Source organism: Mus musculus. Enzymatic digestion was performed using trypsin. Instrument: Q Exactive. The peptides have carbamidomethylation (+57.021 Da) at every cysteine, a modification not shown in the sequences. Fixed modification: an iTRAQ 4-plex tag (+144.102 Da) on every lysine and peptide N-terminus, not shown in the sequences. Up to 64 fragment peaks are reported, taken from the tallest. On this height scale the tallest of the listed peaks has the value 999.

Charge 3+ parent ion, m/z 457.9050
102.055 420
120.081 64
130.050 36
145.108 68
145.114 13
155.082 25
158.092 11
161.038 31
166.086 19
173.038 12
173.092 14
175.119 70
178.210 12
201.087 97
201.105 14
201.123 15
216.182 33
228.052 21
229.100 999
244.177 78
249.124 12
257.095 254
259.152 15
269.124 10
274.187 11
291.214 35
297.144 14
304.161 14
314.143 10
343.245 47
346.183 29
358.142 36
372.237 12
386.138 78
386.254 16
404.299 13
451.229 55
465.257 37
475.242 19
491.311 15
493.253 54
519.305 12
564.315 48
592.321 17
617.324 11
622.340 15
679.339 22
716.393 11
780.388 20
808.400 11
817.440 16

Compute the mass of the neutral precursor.
1370.693 Da, i.e. (m/z − 1.00728) × 3.

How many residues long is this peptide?
10 residues long.

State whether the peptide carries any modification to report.
Negative.

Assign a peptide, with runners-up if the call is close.
#1 NSFVTDIFER [99%]

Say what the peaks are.
102.055 (immonium E), 120.081 (immonium F), 145.108 (intact tag), 158.092 (y1-NH3), 175.119 (y1), 259.152 (b1), 304.161 (y2), 346.183 (b2), 451.229 (y3), 465.257 (a3), 475.242 (b3-H2O), 493.253 (b3), 564.315 (y4), 592.321 (b4), 679.339 (y5), 780.388 (y6), 808.400 (b6)